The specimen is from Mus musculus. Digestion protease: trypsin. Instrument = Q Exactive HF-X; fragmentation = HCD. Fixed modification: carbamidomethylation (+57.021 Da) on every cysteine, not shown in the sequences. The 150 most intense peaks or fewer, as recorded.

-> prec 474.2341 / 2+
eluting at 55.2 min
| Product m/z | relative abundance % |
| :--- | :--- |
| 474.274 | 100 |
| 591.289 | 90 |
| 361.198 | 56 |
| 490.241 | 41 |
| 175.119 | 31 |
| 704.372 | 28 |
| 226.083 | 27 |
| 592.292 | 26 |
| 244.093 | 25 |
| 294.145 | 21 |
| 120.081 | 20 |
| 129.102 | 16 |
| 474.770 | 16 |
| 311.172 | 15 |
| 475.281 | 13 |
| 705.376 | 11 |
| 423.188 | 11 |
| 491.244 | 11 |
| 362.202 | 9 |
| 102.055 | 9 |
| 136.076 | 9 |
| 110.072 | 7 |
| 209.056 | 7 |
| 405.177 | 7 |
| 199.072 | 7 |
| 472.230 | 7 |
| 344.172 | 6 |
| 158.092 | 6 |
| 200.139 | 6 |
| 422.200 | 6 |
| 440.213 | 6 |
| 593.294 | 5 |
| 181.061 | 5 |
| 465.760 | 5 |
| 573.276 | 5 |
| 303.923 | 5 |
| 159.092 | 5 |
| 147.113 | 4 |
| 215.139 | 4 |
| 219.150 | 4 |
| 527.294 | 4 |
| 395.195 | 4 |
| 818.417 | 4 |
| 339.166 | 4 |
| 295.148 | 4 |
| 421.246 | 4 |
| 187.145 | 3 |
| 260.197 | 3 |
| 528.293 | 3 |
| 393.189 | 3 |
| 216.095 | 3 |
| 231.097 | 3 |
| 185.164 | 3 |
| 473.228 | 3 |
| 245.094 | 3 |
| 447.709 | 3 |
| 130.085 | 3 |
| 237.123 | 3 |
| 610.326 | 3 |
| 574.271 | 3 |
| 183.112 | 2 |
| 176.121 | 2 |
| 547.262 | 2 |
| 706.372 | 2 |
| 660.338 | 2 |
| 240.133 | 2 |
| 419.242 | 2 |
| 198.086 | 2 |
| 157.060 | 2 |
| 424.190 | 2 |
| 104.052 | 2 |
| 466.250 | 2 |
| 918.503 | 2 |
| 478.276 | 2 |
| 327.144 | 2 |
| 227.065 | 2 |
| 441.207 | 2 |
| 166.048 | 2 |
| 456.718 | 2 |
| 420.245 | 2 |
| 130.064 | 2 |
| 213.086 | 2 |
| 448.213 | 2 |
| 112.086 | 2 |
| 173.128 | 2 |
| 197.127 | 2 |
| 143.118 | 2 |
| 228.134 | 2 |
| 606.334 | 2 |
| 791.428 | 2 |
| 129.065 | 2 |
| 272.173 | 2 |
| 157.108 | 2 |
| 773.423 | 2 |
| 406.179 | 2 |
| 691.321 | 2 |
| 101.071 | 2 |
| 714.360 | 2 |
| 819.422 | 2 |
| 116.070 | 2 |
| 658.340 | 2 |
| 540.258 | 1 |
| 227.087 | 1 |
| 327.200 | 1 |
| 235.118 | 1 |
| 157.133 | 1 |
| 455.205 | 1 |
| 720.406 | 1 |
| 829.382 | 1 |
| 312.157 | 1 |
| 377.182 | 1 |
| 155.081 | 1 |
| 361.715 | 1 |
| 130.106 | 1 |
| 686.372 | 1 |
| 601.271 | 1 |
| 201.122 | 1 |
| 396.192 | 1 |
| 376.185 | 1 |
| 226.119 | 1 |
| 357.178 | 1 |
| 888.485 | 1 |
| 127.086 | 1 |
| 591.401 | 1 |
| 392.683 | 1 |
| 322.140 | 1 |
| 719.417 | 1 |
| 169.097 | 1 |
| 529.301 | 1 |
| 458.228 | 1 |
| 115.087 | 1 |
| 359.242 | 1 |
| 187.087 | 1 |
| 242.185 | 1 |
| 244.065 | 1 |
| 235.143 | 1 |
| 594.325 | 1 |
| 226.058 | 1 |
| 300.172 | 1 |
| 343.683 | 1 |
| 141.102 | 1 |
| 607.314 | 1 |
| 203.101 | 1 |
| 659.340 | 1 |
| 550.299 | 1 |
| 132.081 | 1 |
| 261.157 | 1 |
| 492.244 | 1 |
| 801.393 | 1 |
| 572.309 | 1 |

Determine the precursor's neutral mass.
Subtract 1.00728 from the m/z and multiply the result by 2: 946.454 Da.

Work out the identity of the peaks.
175.119 (y1 +R), 361.198 (y2 +W), 490.241 (y3 +E), 591.289 (y4 +T), 704.372 (y5 +I), 818.417 (y6 +N), 244.093 (b2 +EN), 357.178 (b3 +I), 458.228 (b4 +T), 157.108 (y1-H2O), 158.092 (y1-NH3), 344.172 (y2-NH3), 472.230 (y3-H2O), 573.276 (y4-H2O), 343.683 (y5-H2O++), 801.393 (y6-NH3), 226.083 (b2-H2O), 227.065 (b2-NH3), 339.166 (b3-H2O), 440.213 (b4-H2O), 102.055 (a1), 216.095 (a2), 187.145 (int(IT-CO)), 197.127 (int(IT-H2O)), 200.139 (int(NI-CO)), 203.101 (int(TE-CO)), 213.086 (int(TE-H2O)), 215.139 (int(IT)), 228.134 (int(NI)), 231.097 (int(TE)), 112.086 (imm. R-NH3), 159.092 (imm. W), 176.121 (y1 iso1), 227.087 (b2-H2O iso1), 245.094 (b2 iso1), 362.202 (y2 iso1), 491.244 (y3 iso1), 492.244 (y3 iso2), 592.292 (y4 iso1), 593.294 (y4 iso2), 705.376 (y5 iso1), 819.422 (y6 iso1)

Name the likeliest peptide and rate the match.
ENITEWR 99%

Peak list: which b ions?
b2, b3 and b4.

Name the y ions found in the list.
y1, y2, y3, y4, y5 and y6.

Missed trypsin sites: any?
Zero missed sites.